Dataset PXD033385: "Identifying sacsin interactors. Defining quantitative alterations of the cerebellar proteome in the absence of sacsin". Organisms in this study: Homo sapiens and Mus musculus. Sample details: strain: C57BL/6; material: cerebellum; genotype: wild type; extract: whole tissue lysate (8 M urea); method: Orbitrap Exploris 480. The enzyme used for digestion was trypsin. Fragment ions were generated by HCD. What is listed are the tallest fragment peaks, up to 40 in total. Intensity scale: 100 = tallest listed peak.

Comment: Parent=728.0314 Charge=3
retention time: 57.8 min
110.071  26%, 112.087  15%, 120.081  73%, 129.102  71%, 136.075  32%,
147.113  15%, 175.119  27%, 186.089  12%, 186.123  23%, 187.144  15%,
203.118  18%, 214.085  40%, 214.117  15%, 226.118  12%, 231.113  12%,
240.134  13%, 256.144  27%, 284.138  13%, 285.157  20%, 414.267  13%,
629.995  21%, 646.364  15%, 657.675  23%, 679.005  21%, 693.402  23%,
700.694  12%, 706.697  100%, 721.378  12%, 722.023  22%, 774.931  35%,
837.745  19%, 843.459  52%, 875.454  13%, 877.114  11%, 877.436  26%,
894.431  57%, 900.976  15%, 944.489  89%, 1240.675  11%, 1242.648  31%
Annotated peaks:
* 706.697 = prec-CH4SO+++
* 944.489 = y16++
* 120.081 = imm F
* 843.459 = y14++
* 774.931 = y13++
* 136.075 = imm Y
* 175.119 = y1+
* 110.071 = imm H
* 693.402 = y12++
* 722.023 = prec-H2O+++
* 629.995 = y16+++
* 679.005 = y17+++
* 646.364 = y6+
* 900.976 = y15++
* 112.087 = imm R-NH3
* 231.113 = b2-CH4SO+
Match: FM(ox)SDHYLEVLREPAVFGR [0.90]
Modified residues: oxidation on M2; Chemical formula: C99H148N26O28S; Monoisotopic mass: 2181.0677 Da; Intensity explained: 53%